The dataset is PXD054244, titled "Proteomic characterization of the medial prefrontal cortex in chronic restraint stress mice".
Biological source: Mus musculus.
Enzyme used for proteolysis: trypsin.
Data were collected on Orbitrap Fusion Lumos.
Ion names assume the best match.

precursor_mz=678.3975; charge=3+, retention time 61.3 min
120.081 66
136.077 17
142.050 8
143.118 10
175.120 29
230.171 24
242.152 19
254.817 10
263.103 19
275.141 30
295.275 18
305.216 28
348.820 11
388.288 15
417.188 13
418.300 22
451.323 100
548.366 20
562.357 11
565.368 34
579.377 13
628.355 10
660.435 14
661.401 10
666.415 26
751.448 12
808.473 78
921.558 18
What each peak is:
  451.323 y1
  579.377 y2
  666.415 y3
  418.300 b1
  565.368 b2
  751.448 b3
  808.473 b4
  921.558 b5
  562.357 y2-NH3
  263.103 internal-FD
  120.081 imm F
  305.216 cleaved tag
Top candidate: [+304.2071]-LFWGIFDALSQK[+304.2071]
ID confidence: 99%
Modified residues: a TMTpro tag on the N-terminus and a TMTpro tag on K12; Chemical formula: C86[13C]14H151N17[15N]4O23; Theoretical neutral mass: 2032.1643 Da; Mass error: +3.1 ppm; Matched intensity: 62%; Species: Mus musculus; Order taken from the database: F6-L9